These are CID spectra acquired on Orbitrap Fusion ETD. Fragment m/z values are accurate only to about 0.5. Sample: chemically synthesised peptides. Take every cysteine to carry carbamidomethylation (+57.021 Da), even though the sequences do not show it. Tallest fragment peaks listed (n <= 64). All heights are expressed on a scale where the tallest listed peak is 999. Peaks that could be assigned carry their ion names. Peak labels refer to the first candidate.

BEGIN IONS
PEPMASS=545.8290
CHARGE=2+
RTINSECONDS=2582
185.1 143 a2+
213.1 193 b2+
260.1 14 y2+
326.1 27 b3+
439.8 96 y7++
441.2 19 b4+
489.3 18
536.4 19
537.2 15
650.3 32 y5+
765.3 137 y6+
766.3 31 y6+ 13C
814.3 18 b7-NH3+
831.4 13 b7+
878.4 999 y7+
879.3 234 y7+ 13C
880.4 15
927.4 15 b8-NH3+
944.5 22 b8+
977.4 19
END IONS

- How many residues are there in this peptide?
  Length: 9 residues.

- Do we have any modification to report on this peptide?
  Negative.

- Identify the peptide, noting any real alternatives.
  LVLDNYILK, probability 0.99

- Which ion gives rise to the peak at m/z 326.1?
  The signal at m/z 326.1 is annotated b3+: the first 3 residues (LVL), charge 1+.